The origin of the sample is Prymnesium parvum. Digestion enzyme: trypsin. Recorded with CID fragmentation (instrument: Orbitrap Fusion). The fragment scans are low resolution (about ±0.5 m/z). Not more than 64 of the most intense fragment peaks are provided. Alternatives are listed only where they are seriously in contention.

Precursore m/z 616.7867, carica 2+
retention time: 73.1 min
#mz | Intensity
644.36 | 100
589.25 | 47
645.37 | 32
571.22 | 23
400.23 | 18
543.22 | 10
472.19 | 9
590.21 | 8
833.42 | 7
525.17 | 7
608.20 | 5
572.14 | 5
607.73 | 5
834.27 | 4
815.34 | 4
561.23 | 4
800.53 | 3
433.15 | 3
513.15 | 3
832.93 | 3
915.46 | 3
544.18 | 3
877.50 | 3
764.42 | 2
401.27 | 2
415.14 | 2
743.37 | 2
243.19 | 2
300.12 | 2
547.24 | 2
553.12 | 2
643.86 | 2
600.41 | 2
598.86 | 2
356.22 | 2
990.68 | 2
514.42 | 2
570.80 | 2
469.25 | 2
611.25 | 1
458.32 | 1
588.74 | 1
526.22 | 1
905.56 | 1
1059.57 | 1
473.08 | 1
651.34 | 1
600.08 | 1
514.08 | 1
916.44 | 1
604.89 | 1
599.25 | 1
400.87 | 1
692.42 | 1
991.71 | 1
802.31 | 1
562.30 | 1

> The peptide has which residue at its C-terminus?
Arginine, symbol R.

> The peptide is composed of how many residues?
11 residues in total.

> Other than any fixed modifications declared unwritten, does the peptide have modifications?
The answer is no.

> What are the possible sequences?
EGMDGVPFPQR (99%)

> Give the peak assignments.
b3-H2O at 300.12, y3 at 400.23, b4-H2O at 415.14, b4 at 433.15, b5-H2O at 472.19, b5-H2O 13C at 473.08, y10-H2O^2 at 543.22, y4 at 547.24, a6 at 561.23, b6-H2O at 571.22, b6-H2O 13C at 572.14, b6 at 589.25, b6 13C at 590.21, precursor-H2O^2 at 607.73, y5 at 644.36, y5 13C at 645.37, y6 at 743.37, y7 at 800.53, b8-H2O at 815.34, b8 at 833.42, b8 13C at 834.27, y8 at 915.46, y8 13C at 916.44

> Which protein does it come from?
Uncharacterized protein (AB1Y20_014834, A0AB34JZL4), residues 161 to 171.

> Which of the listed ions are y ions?
y3, y4, y5, y6, y7 and y8.

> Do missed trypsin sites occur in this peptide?
None present.